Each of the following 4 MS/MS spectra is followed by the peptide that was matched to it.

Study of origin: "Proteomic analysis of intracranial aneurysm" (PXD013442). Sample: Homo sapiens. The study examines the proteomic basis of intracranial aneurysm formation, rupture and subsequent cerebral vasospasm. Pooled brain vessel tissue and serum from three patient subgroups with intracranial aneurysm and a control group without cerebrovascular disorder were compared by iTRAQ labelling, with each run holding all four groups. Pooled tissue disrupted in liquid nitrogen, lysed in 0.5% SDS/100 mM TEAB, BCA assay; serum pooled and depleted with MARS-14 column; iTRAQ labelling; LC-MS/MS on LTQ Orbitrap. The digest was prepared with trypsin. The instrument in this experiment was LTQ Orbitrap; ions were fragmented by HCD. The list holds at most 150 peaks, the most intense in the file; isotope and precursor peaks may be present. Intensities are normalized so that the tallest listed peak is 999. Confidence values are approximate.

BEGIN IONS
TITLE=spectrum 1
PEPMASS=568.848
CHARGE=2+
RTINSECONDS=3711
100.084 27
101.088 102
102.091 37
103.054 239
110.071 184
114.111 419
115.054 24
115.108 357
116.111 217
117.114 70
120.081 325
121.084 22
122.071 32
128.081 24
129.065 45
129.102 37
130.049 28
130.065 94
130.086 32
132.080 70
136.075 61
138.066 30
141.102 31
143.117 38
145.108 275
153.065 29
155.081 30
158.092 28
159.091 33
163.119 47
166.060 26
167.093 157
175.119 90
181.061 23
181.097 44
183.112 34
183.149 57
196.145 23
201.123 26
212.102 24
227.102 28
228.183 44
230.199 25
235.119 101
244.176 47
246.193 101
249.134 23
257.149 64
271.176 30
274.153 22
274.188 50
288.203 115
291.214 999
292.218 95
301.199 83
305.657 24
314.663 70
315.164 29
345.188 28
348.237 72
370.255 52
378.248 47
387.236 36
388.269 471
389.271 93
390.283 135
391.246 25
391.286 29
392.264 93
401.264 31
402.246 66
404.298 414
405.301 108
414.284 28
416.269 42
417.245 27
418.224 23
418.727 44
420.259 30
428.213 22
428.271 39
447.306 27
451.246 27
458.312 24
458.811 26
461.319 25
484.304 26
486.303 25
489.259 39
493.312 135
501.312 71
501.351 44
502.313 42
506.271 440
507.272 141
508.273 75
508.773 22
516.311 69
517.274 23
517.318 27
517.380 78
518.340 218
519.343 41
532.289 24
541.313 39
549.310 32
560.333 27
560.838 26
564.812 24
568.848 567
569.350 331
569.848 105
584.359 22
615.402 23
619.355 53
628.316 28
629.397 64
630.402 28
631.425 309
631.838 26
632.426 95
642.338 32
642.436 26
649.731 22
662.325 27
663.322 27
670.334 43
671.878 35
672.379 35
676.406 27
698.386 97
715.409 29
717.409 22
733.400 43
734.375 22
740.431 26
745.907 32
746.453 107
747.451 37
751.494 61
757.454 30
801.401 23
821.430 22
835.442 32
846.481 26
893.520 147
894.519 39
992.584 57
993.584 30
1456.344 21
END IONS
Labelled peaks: 291.214 y1, 568.848 prec^2, 506.271 b3, 114.111 reporter ion, 404.298 y2, 115.108 reporter ion, 569.350 prec^2 iso1, 120.081 immonium F, 631.425 y4, 145.108 whole tag, 518.340 y3, 116.111 reporter ion, 893.520 y6, 507.272 b3 iso1, 405.301 y2 iso1, 746.453 y5, 569.848 prec^2 iso2, 292.218 y1 iso1, 632.426 y4 iso1, 508.273 b3 iso2, 501.312 y3-NH3, 117.114 reporter ion, 619.355 b4, 274.188 y1-NH3, 244.176 b1, 733.400 b5, 502.313 y3-NH3 iso1, 519.343 y3 iso1, 894.519 y6 iso1, 747.451 y5 iso1, 560.333 prec-NH3^2, 846.481 b6, 560.838 prec-NH3^2 iso1, 391.246 b2, 121.084 immonium F iso1
Proposed peptides:
- [iTRAQ4plex]-VFDINLK[iTRAQ4plex]	99%
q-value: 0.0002 | Taxon: Homo sapiens

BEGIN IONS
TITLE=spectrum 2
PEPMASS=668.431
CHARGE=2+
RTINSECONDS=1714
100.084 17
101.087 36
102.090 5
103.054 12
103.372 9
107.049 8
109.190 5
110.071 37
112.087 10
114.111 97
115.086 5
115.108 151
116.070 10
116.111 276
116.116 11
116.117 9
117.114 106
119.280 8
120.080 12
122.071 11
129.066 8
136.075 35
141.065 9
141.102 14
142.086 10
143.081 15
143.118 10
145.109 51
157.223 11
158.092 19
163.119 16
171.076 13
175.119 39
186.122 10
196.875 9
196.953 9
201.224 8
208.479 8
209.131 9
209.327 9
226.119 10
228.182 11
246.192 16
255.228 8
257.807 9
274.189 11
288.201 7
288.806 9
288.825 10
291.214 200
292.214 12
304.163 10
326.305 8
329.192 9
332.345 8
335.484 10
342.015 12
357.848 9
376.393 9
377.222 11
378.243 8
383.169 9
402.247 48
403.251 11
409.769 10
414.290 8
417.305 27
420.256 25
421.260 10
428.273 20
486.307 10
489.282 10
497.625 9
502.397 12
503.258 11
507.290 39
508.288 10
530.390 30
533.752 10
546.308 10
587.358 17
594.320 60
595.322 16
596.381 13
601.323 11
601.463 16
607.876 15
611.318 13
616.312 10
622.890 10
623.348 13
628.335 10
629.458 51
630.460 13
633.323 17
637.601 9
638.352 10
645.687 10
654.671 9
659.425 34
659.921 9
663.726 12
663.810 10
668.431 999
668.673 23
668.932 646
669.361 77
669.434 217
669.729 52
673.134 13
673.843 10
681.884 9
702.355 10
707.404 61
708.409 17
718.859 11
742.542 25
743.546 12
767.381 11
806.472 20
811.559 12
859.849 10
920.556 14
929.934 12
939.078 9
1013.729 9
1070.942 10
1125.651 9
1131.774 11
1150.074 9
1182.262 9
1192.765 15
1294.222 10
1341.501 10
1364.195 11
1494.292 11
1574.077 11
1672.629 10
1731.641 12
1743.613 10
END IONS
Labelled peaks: 668.431 prec^2, 668.932 prec^2 iso1, 116.111 reporter ion, 669.434 prec^2 iso2, 291.214 y1, 115.108 reporter ion, 117.114 reporter ion, 114.111 reporter ion, 707.404 y5, 594.320 y4, 629.458 b3, 145.109 whole tag, 402.247 y2-H2O, 507.290 y3, 659.425 prec-H2O^2, 530.390 b2, 417.305 b1, 742.542 b4, 420.256 y2, 806.472 y6, 708.409 y5 iso1, 601.463 a3, 595.322 y4 iso1, 630.460 b3 iso1, 292.214 y1 iso1, 743.546 b4 iso1, 502.397 a2, 811.559 b5-H2O, 403.251 y2-H2O iso1, 116.116 reporter ion, 274.189 y1-NH3, 421.260 y2 iso1, 489.282 y3-H2O, 659.921 prec-H2O^2 iso1, 116.117 reporter ion
Proposed peptides:
- [iTRAQ4plex]-K[iTRAQ4plex]LVLSSEK[iTRAQ4plex]	99%
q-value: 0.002

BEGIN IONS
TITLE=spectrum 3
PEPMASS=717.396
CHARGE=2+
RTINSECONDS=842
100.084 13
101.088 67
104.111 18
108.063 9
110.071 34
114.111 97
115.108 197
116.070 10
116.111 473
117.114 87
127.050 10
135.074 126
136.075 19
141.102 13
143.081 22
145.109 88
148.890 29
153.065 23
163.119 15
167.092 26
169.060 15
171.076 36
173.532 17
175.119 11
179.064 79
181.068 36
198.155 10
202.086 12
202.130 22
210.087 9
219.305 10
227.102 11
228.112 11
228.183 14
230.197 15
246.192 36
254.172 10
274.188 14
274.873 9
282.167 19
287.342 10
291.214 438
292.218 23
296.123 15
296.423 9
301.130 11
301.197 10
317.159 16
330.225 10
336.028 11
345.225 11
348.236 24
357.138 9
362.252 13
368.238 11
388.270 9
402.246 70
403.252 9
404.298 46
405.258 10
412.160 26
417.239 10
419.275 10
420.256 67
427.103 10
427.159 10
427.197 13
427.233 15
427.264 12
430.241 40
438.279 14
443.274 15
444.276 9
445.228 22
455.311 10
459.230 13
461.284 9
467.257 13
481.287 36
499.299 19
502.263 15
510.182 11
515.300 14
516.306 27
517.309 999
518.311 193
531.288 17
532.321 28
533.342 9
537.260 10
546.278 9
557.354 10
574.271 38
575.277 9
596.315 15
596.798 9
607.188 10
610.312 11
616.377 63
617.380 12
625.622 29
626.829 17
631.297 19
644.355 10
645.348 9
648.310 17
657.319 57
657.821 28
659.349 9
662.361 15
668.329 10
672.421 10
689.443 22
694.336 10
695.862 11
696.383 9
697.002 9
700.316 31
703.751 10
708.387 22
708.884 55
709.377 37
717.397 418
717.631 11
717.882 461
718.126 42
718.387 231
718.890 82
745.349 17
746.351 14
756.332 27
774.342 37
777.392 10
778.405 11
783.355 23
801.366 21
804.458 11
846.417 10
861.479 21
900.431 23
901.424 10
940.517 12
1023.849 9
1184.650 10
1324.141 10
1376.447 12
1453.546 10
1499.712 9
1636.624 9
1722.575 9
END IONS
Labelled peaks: 116.111 reporter ion, 291.214 y1, 717.397 prec^2, 115.108 reporter ion, 114.111 reporter ion, 145.109 whole tag, 117.114 reporter ion, 708.884 prec-NH3^2, 404.298 y2, 292.218 y1 iso1, 689.443 y4, 708.387 prec-H2O^2, 745.349 b5, 531.288 y7^2, 502.263 b3, 746.351 b5 iso1, 274.188 y1-NH3, 345.225 y4^2, 672.421 y4-NH3, 533.342 y3
Proposed peptides:
- [iTRAQ4plex]-VEEQDREIK[iTRAQ4plex]	98%
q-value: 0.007 | Taxon: Homo sapiens

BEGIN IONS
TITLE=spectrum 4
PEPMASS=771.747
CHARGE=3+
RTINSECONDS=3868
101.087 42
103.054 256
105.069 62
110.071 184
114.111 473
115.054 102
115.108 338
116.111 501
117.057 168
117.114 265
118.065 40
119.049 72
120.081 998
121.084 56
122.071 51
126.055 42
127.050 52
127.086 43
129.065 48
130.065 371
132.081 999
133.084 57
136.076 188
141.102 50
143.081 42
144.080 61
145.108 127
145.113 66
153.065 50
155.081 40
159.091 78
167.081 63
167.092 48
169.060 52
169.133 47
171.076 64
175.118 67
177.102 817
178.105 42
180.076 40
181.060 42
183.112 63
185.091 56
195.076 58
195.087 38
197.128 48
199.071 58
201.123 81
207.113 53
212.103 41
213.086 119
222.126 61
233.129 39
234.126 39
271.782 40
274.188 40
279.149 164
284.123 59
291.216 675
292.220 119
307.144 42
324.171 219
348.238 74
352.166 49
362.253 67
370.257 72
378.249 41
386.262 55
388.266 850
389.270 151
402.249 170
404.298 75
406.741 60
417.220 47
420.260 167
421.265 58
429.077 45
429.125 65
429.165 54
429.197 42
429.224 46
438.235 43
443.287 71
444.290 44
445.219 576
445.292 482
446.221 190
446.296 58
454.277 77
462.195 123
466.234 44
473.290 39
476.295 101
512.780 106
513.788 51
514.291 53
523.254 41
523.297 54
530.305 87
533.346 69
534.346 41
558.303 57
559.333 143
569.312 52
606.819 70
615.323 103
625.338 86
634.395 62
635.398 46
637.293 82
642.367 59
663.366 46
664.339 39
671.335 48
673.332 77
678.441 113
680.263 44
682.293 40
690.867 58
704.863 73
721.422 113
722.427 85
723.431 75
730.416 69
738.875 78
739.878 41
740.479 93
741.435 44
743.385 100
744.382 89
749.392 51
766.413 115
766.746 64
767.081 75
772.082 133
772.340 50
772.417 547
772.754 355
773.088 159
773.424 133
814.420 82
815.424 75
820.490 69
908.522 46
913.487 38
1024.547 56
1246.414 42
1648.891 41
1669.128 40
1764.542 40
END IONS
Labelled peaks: 291.216 y1, 445.219 b3, 116.111 reporter ion, 114.111 reporter ion, 115.108 reporter ion, 117.114 reporter ion, 324.171 int HSV, 446.221 b3 iso1, 110.071 immonium H, 402.249 y2-H2O, 420.260 y2, 292.220 y1 iso1, 721.422 y5, 615.323 b5, 743.385 b6, 530.305 a4, 722.427 y5 iso1, 814.420 b7, 738.875 b14-NH3^2, 723.431 y5 iso2, 815.424 b7 iso1, 533.346 y3, 820.490 y6, 634.395 y4, 421.265 y2 iso1, 558.303 b4, 514.291 y8-NH3^2, 417.220 a3, 635.398 y4 iso1, 534.346 y3 iso1, 274.188 y1-NH3, 913.487 b8
Proposed peptides:
- [iTRAQ4plex]-GQDLGQAVLDAGHSVSTLEK[iTRAQ4plex]	99%
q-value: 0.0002 | Taxon: Homo sapiens